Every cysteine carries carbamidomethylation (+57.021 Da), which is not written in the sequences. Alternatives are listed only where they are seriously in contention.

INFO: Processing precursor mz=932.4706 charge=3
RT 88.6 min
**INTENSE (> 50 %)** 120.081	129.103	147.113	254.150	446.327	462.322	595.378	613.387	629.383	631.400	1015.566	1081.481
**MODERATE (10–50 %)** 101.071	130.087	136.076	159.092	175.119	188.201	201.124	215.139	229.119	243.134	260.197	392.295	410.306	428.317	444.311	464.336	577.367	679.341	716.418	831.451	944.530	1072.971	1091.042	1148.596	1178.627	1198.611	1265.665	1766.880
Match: ASLETLDNGKPFQESYALDLDEVIK [fairly high, 90%]
Precursor error: -0.5 ppm
Bond coverage: 10 of 24
Species: Homo sapiens
Measured neutral mass: 2794.390 Da
Order not shown by the fragments: A1-L6, D7-K10, P11-E14, L20-V23
Ion assignments:
- imm. Q, 101.07
- imm. F, 120.08
- y1-H2O, 129.10
- y1-NH3, 130.09
- imm. Y, 136.08
- y1, 147.11
- b3-H2O, 254.15
- y2, 260.20
- y6, 716.42
- y7, 831.45
- y8, 944.53
- y9, 1015.57
- y19++, 1091.04
- y10, 1178.63
- y11, 1265.67
- y15, 1766.88

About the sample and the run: Material from Homo sapiens was analysed. Experimental condition: material: kidney tissue; method: LC-MS/MS, Q Exactive HF. Fragmentation used: HCD.